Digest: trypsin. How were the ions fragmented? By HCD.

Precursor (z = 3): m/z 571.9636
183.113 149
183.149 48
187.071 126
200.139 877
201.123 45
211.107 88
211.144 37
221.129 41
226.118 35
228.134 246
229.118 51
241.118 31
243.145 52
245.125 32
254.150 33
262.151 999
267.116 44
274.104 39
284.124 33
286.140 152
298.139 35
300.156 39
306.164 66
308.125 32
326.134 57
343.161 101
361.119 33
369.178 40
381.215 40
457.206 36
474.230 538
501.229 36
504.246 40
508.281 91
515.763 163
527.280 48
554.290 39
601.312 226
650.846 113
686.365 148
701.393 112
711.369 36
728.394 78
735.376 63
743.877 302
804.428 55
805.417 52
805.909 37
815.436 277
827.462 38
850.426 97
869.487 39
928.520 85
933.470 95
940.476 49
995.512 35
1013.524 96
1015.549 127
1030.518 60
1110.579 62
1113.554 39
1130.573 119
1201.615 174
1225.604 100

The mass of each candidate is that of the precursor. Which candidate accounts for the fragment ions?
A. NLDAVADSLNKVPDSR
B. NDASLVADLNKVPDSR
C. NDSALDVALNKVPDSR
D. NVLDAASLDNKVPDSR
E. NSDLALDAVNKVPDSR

Candidate A. Matched b and y ions per candidate: 15 for A, 6 for B, 6 for C, 7 for D and 5 for E.

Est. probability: 0.99
Ions assigned:
262.151 → y2
474.230 → y4
701.393 → y6
815.436 → y7
928.520 → y8
1015.549 → y9
508.281 → y9++
1130.573 → y10
1201.615 → y11
601.312 → y11++
650.846 → y12++
686.365 → y13++
743.877 → y14++
228.134 → b2
343.161 → b3
245.125 → y2-NH3
457.206 → y4-NH3
1113.554 → y10-NH3
211.107 → b2-NH3
326.134 → b3-NH3
200.139 → a2
183.113 → internal-SL-H2O
187.071 → internal-DA
201.123 → internal-SL
229.118 → internal-LD
243.145 → internal-NK
274.104 → internal-ADS
286.140 → internal-DAV
300.156 → internal-LDA